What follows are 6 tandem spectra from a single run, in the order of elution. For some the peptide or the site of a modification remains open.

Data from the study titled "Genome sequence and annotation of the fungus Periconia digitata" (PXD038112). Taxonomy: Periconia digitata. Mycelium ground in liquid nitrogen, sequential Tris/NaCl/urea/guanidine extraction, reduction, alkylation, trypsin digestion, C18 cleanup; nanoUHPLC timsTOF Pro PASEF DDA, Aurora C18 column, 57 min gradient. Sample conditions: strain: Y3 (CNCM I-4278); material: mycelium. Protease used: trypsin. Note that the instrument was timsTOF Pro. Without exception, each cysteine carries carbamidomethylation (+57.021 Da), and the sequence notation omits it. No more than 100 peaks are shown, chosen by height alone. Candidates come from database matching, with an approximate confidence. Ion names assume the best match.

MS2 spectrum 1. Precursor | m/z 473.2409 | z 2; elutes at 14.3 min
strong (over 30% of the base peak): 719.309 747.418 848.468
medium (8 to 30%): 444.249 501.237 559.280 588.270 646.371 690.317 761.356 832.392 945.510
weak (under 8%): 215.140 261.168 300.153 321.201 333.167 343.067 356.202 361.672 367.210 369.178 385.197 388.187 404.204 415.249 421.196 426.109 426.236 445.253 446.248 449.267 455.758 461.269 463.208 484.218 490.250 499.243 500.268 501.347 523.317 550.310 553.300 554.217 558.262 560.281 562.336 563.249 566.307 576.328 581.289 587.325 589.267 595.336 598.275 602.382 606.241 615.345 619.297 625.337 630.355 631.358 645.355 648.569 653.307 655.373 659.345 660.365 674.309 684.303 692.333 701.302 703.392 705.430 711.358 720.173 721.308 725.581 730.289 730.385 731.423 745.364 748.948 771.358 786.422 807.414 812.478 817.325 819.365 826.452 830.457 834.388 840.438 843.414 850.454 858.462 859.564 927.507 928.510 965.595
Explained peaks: 444.249 y4 | 559.280 y5 +D | 690.317 y6 +M | 761.356 y7 +A | 832.392 y8 +A | 771.358 b8 | 484.218 b5-H2O | 445.253 y4 iso1 | 560.281 y5 iso1
Best hit: LAAMDPTAR 90%
Modifications: none
Intensity explained: 17%
Cleavages seen: 6 of 8
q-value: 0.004
Order not fixed by the main ion series: P6-A8

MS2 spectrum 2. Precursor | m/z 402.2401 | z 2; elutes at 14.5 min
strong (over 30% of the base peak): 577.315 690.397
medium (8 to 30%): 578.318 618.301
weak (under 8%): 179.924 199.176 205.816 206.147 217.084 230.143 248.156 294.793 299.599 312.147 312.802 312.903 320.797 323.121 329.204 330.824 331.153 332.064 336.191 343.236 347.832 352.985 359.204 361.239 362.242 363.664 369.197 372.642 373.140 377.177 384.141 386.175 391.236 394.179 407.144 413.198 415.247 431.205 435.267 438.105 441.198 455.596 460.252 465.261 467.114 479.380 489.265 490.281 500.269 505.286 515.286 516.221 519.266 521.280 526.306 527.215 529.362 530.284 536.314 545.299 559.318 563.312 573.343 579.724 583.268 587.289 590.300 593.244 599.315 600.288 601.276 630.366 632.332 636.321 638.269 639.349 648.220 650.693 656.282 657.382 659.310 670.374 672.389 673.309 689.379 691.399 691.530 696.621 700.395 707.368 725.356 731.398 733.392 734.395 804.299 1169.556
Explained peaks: 248.156 y2 +TK | 361.239 y3 +I | 490.281 y4 +E | 577.315 y5 +S | 690.397 y6 +I | 657.382 b6 | 230.143 y2-H2O | 343.236 y3-H2O | 672.389 y6-H2O | 199.176 a2 | 431.205 int. SEIT | 362.242 y3 iso1 | 578.318 y5 iso1 | 691.399 y6 iso1
Best hit: LISEITK 85%; alternatively anything else 15%
Modifications: none
Intensity explained: 57%
Cleavages seen: 6 of 6
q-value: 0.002
Order not fixed by the main ion series: none

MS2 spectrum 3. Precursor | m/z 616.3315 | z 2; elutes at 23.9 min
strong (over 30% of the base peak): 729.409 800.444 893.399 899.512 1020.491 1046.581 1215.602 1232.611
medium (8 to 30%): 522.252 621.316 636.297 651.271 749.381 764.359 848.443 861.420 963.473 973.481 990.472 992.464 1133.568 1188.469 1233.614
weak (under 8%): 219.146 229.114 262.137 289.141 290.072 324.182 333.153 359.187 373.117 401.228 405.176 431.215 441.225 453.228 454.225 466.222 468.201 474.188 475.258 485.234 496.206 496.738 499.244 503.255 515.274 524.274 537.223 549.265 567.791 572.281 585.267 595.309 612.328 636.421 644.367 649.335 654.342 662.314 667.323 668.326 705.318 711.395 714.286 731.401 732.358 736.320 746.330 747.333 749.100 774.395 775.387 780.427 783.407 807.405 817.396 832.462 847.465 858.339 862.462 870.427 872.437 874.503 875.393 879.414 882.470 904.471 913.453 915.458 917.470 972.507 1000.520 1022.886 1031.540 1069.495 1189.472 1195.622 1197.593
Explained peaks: 729.409 y7 | 800.444 y8 +A | 899.512 y9 +V | 1046.581 y10 +F | 333.153 b3 +GQF | 503.255 b5 +VA | 711.395 y7-H2O
Best hit: GQFVAPEGSLVK 70%; alternatively anything else 30%
Probably mixed in: VLGDVQVYPDK, charge 2, m/z 616.82; its peaks: 262.137 y2 | 359.187 y3 | 522.252 y4 | 612.328 b6 | 621.316 y5 | 749.381 y6 | 848.443 y7 | 963.473 y8 | 1020.491 y9 | 1133.568 y10

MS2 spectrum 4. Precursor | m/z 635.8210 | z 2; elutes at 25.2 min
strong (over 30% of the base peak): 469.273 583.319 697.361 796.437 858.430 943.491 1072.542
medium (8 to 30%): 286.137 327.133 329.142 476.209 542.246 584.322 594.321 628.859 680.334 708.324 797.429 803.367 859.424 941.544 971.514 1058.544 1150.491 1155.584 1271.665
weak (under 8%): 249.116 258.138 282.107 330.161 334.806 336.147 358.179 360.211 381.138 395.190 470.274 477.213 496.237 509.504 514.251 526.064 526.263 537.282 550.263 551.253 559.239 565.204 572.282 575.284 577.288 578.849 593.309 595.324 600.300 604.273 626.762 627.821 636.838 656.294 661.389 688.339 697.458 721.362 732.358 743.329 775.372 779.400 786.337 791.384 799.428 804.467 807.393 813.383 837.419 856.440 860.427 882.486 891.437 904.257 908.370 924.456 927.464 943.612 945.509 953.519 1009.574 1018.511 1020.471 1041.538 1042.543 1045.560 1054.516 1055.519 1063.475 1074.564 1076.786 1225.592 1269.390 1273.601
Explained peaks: 594.321 y5 | 858.430 y7 +TY | 971.514 y8 +L | 1058.544 y9 +S | 514.251 b5 | 282.107 b3-H2O | 395.190 b4-H2O | 496.237 b5-H2O | 595.324 y5 iso1
Best hit: DPSLTYYAVNK 85%; alternatively anything else 15%
Modifications: none
Intensity explained: 11%
Cleavages seen: 5 of 10
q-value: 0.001
Order not fixed by the main ion series: D1-P2, Y7-K11

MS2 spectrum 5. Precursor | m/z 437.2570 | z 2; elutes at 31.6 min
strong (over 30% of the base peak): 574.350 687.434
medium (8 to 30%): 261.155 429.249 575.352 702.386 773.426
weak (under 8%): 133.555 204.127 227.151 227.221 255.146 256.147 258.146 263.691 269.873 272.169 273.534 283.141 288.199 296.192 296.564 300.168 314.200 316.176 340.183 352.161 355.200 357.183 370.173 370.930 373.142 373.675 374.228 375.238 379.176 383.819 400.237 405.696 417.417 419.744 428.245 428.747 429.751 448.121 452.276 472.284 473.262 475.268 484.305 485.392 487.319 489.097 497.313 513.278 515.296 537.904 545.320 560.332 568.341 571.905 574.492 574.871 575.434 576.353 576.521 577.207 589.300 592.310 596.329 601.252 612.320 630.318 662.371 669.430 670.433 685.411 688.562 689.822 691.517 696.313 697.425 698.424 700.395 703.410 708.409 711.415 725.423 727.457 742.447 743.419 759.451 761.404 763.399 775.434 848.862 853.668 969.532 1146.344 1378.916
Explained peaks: 261.155 y3 +GGK | 487.319 y5 +LL | 574.350 y6 +S | 687.434 y7 +I | 300.168 b2 +WI | 669.430 y7-H2O | 428.747 parent-NH3 2+ | 575.352 y6 iso1 | 576.353 y6 iso2 | 670.433 y7-H2O iso1
Best hit: WISLLGGK 60%; alternatively anything else 40%

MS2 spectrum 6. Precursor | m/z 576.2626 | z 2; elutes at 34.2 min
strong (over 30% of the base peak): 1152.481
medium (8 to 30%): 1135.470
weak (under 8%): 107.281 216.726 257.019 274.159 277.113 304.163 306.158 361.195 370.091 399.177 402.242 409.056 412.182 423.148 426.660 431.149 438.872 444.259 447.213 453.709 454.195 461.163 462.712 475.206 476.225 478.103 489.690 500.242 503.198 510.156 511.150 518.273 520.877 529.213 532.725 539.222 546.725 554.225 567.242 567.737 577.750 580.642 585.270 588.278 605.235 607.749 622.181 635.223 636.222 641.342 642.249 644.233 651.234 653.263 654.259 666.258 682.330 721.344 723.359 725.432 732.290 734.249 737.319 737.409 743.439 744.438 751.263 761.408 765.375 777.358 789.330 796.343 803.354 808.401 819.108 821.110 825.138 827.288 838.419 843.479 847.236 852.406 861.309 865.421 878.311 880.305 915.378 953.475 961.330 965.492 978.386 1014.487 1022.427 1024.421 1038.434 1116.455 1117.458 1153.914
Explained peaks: -
Best hit: no peptide assigned